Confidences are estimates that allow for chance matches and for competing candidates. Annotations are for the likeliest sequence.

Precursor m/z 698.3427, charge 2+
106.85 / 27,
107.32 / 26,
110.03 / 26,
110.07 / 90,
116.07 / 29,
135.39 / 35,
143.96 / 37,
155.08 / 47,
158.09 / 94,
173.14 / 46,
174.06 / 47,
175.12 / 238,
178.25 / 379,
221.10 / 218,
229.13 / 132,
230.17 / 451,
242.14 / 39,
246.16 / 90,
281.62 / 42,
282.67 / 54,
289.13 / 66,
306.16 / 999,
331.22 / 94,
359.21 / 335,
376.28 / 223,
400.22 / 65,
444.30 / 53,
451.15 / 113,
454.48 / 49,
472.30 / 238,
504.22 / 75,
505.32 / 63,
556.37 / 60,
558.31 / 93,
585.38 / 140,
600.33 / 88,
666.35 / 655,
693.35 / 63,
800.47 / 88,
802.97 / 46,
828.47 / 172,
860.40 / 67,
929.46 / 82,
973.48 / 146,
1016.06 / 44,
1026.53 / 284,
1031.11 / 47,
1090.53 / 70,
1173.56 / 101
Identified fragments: 175.12 y1 +R; 306.16 y2 +M; 359.21 b1 +[TMT6plex]-E; 472.30 b2 +I; 585.38 b3 +I; 828.47 b5 +NE; 1090.53 b7 +M[Oxidation]D; 289.13 y2-17; 504.22 y4-64; 860.40 y7-64; 973.48 y8-64; 1026.53 b7-64; 331.22 a1; 444.30 a2; 800.47 a5; 666.35 p-64^2+; 230.17 whole tag
Shortlist:
1. [TMT6plex]-EIINEM[Oxidation]DMR (near certain)
Mods: a TMT 6/10/11-plex tag on the N-terminus and oxidation on M6 | Calculated monoisotopic mass: 1394.6737 Da | Error: -2.0 ppm | Precursor neutral mass: 1394.671 Da | Residues whose order the peaks leave open: N4-E5, M6-D7

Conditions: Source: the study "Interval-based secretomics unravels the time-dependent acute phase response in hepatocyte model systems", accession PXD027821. Biological source: Homo sapiens. Recorded for this sample: material: secretome (cell culture supernatant). Peptides were generated by digestion with trypsin. Data acquired on Q Exactive.